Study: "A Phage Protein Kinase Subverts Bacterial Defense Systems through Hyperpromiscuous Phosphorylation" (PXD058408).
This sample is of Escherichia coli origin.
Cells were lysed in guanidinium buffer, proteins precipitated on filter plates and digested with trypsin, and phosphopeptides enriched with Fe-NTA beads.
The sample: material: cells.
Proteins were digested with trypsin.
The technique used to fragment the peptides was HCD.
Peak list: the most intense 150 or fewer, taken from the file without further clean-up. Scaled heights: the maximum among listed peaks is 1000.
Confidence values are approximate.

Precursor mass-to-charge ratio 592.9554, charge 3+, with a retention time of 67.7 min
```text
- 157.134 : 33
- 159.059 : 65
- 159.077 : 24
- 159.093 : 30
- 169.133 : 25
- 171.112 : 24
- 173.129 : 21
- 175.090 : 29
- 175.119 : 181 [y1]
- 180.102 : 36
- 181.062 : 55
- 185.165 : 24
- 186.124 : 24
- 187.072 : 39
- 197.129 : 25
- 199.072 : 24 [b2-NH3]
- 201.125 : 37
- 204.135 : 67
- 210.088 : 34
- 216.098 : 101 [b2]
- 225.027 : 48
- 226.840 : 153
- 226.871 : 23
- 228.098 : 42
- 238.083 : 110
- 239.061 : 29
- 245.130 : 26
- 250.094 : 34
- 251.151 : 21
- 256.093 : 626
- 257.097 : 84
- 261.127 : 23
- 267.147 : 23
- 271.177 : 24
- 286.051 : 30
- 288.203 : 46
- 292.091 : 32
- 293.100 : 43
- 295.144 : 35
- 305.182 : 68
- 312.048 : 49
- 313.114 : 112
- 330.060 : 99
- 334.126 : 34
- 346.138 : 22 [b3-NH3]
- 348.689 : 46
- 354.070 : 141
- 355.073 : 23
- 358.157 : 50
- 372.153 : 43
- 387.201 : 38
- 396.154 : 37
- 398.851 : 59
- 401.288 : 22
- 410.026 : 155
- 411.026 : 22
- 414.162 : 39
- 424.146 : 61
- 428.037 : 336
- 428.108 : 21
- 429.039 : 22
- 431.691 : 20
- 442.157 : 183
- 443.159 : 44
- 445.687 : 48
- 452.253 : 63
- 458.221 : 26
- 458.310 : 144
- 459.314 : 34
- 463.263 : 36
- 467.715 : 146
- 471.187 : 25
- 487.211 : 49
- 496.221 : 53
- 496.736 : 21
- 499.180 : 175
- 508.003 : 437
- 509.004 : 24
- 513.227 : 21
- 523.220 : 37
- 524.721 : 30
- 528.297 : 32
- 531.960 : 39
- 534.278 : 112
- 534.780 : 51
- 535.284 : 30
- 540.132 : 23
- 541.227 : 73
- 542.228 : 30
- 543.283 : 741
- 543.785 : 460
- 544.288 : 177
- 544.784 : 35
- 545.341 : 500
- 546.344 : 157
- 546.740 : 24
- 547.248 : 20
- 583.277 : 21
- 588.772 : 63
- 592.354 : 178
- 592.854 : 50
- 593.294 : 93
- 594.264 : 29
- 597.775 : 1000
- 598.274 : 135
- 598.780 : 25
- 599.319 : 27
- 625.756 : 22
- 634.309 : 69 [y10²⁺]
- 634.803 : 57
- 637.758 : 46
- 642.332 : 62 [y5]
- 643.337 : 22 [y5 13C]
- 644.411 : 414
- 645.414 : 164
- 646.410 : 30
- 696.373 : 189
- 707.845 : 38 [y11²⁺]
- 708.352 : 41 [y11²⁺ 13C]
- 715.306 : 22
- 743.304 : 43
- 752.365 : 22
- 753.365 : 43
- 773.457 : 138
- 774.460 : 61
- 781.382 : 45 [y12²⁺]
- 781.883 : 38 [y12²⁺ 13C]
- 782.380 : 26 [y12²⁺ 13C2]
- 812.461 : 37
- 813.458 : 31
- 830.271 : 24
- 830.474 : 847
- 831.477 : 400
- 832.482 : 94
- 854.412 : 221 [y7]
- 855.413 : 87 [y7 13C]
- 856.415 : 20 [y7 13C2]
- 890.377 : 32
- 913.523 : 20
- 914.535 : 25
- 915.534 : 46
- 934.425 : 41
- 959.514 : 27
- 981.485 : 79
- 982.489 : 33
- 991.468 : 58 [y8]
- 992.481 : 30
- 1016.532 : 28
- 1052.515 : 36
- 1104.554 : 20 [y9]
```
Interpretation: SQFFYIHPDNPQQR
Estimated probability: 90%
Modifications: none
Error: +3.6 ppm
Share of listed intensity explained: 8%
Bond coverage: 8 of 13
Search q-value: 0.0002
Stretches of unproven order: S1-Q2, P8-D9, N10-Q13